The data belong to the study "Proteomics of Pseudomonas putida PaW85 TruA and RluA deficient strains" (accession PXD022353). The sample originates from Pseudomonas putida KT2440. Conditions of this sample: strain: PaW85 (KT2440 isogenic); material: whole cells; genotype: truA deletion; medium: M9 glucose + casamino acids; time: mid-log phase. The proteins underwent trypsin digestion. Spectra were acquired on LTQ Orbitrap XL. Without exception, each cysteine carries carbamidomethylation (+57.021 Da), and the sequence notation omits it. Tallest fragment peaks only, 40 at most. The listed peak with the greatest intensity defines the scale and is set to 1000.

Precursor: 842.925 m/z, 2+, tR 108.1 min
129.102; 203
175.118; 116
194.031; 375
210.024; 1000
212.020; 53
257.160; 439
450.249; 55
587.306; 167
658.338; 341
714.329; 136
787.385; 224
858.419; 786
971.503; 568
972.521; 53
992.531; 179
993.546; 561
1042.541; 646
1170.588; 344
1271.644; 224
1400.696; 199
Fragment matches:
| m/z | ion |
|---|---|
| 175.118 | y1+ |
| 450.249 | y3+ |
| 587.306 | y4+ |
| 658.338 | y5+ |
| 787.385 | y6+ |
| 858.419 | y7+ |
| 971.503 | y8+ |
| 1042.541 | y9+ |
| 1170.588 | y10+ |
| 1271.644 | y11+ |
| 1400.696 | y12+ |
| 714.329 | b8+ |
Assignment: AGGVETQAIAEAHFQR (prob. 0.99)
Elemental formula: C72H113N23O24 | Calculated mass: 1683.8329 Da | Share of listed intensity explained: 57% | Measured neutral mass: 1683.835 Da | Order taken from the database: A1-V4, F14-Q15